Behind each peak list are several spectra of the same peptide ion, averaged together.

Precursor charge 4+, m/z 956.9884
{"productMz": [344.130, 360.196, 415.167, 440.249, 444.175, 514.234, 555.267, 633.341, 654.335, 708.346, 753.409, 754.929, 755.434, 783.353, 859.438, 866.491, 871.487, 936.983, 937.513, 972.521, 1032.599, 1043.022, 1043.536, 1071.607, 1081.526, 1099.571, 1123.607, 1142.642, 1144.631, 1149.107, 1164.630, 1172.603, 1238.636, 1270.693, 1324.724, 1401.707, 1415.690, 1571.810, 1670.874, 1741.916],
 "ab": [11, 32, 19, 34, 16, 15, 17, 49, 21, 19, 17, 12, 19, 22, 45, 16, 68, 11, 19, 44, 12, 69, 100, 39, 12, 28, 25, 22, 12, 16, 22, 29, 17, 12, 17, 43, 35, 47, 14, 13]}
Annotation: 555.267 y4; 654.335 y5 +V; 753.409 y6 +V; 866.491 y7 +L; 1123.607 y9 +WA; 1238.636 y10 +D; 1401.707 y11 +Y; 1571.810 y13 +GI; 1670.874 y14 +V; 1741.916 y15 +A; 936.983 y16++ +M; 1043.022 y18++ +PD; 1099.571 y19++ +L; 1149.107 y20++ +V; 633.341 b5; 859.438 b7 +PE; 972.521 b8 +I; 1172.603 b10 +AE; 1415.690 b12 +QD; 708.346 b12++; 344.130 internal PDM; 415.167 internal PDMA; 444.175 internal AEQD; 514.234 internal PDMAV; 1043.536 y18++ isotope
Top candidate: RFESLPEIAEQDIVLPDMAVGIYDWALVVDHQR [0.99]
Theoretical neutral mass: 3823.9243 Da; Share of listed intensity explained: 67%; Bonds covered: 19 of 32; Residues the ladder does not order: R1-L5, P6-E7, A9-E10, Q11-D12, P16-D17, G21-I22, W25-A26, D30-R33

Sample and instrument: The sample comes from Escherichia coli. Precursor fragmentation: HCD.